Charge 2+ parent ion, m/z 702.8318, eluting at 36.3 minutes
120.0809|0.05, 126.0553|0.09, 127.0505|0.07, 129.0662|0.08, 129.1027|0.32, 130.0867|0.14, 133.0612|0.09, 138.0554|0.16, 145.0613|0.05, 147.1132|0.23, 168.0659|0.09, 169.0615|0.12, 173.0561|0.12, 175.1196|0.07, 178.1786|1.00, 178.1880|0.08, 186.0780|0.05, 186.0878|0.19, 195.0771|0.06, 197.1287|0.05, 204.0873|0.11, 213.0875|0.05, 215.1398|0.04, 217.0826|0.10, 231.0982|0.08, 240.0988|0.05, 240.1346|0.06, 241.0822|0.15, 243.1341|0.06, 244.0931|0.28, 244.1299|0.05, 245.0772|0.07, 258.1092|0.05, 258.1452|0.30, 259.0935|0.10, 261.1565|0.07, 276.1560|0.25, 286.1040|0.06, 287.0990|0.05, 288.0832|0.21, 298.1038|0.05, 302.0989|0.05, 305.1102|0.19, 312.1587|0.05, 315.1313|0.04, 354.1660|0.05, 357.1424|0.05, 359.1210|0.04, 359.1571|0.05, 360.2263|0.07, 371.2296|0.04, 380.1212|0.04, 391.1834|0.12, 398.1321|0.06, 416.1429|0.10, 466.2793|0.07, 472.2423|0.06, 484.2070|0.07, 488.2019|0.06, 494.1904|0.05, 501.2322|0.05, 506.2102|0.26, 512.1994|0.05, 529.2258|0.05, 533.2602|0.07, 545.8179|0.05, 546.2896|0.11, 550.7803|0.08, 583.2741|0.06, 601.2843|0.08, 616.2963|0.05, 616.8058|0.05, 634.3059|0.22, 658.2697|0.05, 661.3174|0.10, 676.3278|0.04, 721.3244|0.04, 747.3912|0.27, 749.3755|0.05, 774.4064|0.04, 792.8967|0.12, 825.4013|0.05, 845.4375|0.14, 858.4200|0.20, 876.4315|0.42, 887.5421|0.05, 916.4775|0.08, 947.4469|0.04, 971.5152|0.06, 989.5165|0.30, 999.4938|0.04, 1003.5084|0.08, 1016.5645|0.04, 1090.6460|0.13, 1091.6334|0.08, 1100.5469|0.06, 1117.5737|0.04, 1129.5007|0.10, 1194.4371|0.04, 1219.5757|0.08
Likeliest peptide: GDDQLELKDDEK
Confidence: confident, 99%
Formula: C57H93N15O26; Error: +5.3 ppm; Cleavages seen: 10 of 11; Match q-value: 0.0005; Protein: Heterogeneous nuclear ribonucleoproteins C1/C2 (Hnrnpc, Q9Z204); Location: 284-295; Organism: Mus musculus
What each peak is:
m/z 876.4315: y7
m/z 129.1027: y1-H2O
m/z 989.5165: y8
m/z 258.1452: y2-H2O
m/z 747.3912: y6
m/z 506.2102: y4
m/z 276.1560: y2
m/z 147.1132: y1
m/z 634.3059: y5
m/z 288.0832: b3
m/z 858.4200: y7-H2O
m/z 130.0867: y1-NH3
m/z 173.0561: b2
m/z 391.1834: y3
m/z 1129.5007: b10
m/z 416.1429: b4
m/z 550.7803: y9-NH3²⁺
m/z 488.2019: y4-H2O
m/z 472.2423: internal LKDD
m/z 398.1321: b4-H2O
m/z 971.5152: y8-H2O
m/z 1100.5469: y9-NH3
m/z 658.2697: b6
m/z 616.8058: y10²⁺
m/z 512.1994: b5-NH3
m/z 359.1571: internal KDD
m/z 616.2963: y5-H2O
m/z 145.0613: a2
m/z 501.2322: a5
m/z 529.2258: b5
m/z 359.1210: internal DDQ
m/z 371.2296: internal ELK
m/z 1117.5737: y9

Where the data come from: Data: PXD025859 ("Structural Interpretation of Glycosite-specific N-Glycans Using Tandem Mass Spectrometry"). The study develops StrucGP, an algorithm for interpreting site-specific N-glycan structures on intact glycopeptides from tandem mass spectra. Intact glycopeptides from mouse brain, Drosophila cells and a mixture of four standard glycoproteins were analysed, using different combinations of desalting and enrichment columns and exoglycosidase digestions (sialidase, fucosidase, hexosaminidase, galactosidase) to validate the structure assignments. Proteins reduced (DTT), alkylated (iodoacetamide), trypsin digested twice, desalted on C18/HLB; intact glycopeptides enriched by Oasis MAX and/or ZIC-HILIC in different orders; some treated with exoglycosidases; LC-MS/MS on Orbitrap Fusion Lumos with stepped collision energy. Experimental condition: organism: Mus musculus; material: brain; treatment: fucosidase. The digest was prepared with trypsin. MS instrument: Orbitrap Fusion Lumos | fragmentation: HCD.